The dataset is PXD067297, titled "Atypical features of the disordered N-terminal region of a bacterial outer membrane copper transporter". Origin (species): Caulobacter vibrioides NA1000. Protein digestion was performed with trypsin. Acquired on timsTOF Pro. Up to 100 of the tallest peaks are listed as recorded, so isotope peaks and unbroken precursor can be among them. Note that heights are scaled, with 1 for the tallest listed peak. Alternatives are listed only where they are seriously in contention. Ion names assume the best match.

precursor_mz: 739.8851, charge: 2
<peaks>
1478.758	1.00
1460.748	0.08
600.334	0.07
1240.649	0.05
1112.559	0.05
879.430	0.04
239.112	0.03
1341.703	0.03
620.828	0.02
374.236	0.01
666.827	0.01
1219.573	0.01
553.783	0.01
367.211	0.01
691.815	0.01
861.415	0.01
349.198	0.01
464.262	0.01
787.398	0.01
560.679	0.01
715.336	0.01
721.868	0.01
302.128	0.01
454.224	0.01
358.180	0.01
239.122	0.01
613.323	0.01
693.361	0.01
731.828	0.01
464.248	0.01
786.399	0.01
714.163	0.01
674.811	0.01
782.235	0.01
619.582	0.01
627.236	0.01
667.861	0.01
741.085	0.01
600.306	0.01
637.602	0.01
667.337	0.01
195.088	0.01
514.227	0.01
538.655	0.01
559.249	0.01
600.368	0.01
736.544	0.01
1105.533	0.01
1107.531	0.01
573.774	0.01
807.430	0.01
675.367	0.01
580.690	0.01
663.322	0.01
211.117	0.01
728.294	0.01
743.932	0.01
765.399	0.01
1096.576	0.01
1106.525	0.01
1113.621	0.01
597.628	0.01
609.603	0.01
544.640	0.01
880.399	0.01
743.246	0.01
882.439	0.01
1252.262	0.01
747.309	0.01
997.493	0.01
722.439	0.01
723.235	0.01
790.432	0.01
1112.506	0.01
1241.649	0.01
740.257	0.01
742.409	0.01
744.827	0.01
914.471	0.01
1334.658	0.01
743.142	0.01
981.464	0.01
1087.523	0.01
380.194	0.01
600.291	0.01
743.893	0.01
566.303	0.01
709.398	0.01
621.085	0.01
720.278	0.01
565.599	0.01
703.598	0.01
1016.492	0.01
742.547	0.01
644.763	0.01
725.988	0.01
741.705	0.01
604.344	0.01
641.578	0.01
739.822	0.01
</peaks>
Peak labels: 374.236 -> y4 | 600.334 -> y6 | 358.180 -> y7²⁺ | 786.399 -> y8 | 914.471 -> y9 | 1112.559 -> y11 | 1240.649 -> y12 | 620.828 -> y12²⁺ | 1341.703 -> y13 | 239.112 -> b2 | 367.211 -> b3 | 464.262 -> b4 | 693.361 -> b6 | 879.430 -> b8 | 1105.533 -> b10 | 1219.573 -> b12 | 666.827 -> b13²⁺ | 997.493 -> y10-H2O | 349.198 -> b3-H2O | 675.367 -> b6-H2O | 861.415 -> b8-H2O | 1087.523 -> b10-H2O | 211.117 -> a2 | 1478.758 -> precursor | 1241.649 -> y12+i
Best hit: HTKPTQADPQ[Deamidated]GGIK, highly likely
PTMs: deamidation on Q10
Precursor error: +2.1 ppm
Explained intensity: 81%
Bond coverage: 11 of 13
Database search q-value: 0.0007
From protein: Large ribosomal subunit protein uL24 (rplX, B8H4E5)
Taxon: Caulobacter vibrioides
Order not shown by the fragments: P9-Q10